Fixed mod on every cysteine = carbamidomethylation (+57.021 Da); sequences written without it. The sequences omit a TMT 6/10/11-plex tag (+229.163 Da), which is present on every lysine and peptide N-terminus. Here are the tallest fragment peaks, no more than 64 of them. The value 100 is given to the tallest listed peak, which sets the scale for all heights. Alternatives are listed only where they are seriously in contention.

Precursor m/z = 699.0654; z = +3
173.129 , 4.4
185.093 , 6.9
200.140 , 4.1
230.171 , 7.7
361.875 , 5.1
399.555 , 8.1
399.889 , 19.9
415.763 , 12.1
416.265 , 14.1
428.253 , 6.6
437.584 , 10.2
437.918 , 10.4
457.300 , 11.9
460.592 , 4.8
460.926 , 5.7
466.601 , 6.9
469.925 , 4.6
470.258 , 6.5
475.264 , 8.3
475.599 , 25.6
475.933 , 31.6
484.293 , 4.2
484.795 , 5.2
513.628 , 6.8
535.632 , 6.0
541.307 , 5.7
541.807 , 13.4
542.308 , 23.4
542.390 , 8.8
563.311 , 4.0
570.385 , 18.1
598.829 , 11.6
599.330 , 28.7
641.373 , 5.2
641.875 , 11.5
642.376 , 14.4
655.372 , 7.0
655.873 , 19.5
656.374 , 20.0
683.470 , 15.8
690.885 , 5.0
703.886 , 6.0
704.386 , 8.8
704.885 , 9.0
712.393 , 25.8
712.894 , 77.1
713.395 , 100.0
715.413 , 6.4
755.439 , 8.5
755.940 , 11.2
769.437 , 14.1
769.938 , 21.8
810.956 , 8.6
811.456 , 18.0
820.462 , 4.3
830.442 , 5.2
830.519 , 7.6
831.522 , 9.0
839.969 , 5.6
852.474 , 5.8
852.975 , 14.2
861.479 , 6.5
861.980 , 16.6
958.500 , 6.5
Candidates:
1. GIGILPGGSGVQDLANIER, probability 90%
Mods: only the fixed ones | Theoretical neutral mass: 2094.1636 Da | Mass error: +5.1 ppm | Protein's organism: Desulfitobacterium hafniense | Observed mass: 2094.174 Da | Order not shown by the fragments: G1-G3, P6-V11, L14-R19
Ions assigned:
* 570.39 = b4
* 683.47 = b5
* 457.30 = b3
* 542.39 = a4
* 230.17 = whole tag
* 958.50 = y8
* 715.41 = y6
* 830.44 = y7

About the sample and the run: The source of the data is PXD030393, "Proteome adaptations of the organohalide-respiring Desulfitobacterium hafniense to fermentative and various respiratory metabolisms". Source species: Desulfitobacterium hafniense DCB-2. Proteins were proteolysed with trypsin. Fragmentation: HCD; instrument: Orbitrap Fusion Lumos.